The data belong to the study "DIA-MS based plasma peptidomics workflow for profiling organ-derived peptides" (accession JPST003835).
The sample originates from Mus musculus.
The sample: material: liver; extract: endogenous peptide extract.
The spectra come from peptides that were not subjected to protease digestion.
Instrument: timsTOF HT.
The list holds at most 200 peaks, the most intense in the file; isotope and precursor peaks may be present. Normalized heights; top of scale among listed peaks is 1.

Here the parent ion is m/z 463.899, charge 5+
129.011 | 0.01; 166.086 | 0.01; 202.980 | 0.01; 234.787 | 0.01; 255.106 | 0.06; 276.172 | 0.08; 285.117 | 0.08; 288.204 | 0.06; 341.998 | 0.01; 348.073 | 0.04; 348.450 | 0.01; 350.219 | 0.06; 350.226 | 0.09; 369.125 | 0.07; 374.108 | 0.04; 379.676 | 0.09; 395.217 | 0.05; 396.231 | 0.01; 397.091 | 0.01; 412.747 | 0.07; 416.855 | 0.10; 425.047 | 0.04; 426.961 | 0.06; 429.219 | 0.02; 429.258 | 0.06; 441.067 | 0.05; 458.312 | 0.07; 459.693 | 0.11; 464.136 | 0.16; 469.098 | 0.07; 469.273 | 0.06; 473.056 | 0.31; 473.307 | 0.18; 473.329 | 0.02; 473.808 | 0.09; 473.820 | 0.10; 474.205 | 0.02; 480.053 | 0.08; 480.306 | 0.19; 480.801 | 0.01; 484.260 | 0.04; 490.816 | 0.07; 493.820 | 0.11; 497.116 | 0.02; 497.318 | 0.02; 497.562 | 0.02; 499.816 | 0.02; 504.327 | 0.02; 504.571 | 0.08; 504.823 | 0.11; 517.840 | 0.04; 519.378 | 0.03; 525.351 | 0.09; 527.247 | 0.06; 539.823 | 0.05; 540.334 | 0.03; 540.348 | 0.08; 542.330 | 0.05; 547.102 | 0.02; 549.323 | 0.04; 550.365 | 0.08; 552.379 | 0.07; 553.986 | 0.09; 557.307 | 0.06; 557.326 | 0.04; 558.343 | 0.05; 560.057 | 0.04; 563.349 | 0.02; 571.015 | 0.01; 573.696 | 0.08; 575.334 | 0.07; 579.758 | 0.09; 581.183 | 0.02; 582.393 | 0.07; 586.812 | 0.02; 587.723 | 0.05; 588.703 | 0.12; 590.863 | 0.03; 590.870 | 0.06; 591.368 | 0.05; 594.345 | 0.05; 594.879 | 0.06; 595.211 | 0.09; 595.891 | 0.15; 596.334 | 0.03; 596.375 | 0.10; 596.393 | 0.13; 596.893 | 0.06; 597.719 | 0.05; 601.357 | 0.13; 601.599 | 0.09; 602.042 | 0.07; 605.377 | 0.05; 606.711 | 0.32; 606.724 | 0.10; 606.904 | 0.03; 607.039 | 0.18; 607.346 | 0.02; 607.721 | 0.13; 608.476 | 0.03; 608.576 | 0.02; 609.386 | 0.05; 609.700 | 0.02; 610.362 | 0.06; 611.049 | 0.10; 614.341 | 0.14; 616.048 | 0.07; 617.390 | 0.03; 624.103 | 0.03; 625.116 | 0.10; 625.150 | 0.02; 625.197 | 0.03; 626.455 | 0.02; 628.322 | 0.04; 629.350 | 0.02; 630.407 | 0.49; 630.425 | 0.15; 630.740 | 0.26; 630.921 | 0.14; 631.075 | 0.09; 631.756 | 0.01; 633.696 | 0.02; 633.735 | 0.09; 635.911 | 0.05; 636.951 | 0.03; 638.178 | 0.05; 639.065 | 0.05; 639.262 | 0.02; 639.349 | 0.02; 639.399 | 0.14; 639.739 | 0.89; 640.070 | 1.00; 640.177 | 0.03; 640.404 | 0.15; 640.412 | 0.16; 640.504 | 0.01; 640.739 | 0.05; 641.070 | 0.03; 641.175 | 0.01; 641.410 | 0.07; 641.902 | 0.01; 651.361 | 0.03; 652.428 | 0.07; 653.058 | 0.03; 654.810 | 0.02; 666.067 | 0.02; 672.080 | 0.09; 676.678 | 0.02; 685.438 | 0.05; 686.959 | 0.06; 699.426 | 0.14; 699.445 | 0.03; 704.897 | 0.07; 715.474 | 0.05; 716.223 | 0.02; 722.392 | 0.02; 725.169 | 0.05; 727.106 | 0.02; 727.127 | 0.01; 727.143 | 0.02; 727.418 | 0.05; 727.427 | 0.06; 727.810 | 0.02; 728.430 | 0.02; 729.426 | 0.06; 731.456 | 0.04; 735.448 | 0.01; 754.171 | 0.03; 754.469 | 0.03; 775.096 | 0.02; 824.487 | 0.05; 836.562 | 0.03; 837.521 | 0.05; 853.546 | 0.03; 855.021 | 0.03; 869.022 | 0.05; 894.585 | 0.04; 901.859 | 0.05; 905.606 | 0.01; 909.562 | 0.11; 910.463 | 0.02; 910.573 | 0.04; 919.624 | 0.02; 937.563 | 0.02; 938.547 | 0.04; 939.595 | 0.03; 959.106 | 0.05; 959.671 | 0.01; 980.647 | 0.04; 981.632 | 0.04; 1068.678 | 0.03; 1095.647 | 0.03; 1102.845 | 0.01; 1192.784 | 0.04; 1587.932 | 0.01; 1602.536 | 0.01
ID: ARGGSKGIPLKNIKRLAGVPLIG (confidence 85%)
Calculated mass: 2314.4325 Da
Cleavages seen: 9 of 22
Organism: Mus musculus
Precursor neutral mass: 2314.459 Da
Peak assignments:
b9++ 412.747
b5 429.219
b10++ 469.273
b6 557.307
b7-H2O 596.334
b18+++ 606.711
b7 614.341
y12-NH3++ 617.390
b19+++ 639.739
b19+++ isotope 640.070
b19+++ 2nd isotope 640.404
b19+++ 3rd isotope 640.739
b20+++ 672.080
a8 699.426
b8 727.418
b9 824.487
b18++ 909.562
b10 937.563
b19++ 959.106